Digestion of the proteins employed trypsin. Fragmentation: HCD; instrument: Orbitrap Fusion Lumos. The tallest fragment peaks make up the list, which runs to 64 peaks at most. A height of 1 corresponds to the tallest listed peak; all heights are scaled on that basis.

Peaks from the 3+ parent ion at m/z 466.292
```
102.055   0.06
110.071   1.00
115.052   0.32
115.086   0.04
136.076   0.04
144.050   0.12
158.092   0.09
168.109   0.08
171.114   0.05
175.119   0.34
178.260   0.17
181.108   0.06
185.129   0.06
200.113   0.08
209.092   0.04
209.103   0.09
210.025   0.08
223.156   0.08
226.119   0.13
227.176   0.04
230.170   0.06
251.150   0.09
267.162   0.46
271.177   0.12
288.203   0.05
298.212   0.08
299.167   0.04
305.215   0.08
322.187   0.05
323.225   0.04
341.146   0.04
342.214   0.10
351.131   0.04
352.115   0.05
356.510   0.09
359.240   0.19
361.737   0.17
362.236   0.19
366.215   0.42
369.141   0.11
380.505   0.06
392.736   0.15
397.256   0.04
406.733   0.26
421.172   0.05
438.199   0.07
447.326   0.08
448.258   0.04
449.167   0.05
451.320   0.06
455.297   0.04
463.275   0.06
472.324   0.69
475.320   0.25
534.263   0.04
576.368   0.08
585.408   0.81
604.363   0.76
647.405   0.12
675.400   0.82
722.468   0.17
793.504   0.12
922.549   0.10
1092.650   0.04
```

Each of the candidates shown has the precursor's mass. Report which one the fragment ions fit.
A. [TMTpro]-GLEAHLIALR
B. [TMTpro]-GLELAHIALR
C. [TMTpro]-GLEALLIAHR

Chosen: A ([TMTpro]-GLEAHLIALR). Series b and y, matched ions: 16 for A, 11 for B and 10 for C.

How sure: 0.99
Peak labels: y1+ at 175.119, y2+ at 288.203, y3+ at 359.240, y4+ at 472.324, y5+ at 585.408, y6+ at 722.468, y6++ at 361.737, y7+ at 793.504, y7++ at 397.256, y8+ at 922.549, b1+ at 362.236, b2+ at 475.320, b3+ at 604.363, b4+ at 675.400, b5++ at 406.733, b6++ at 463.275, y1-NH3+ at 158.092, y2-NH3+ at 271.177, y3-NH3+ at 342.214, y4-NH3+ at 455.297, a2+ at 447.326, a3+ at 576.368, a4+ at 647.405, internal-AH-CO at 181.108, internal-IA at 185.129, internal-AH at 209.103, internal-HL-CO at 223.156, internal-LI at 227.176, internal-HL at 251.150, internal-LIA at 298.212, internal-AHL at 322.187, imm(E) at 102.055, imm(H) at 110.071, whole tag at 305.215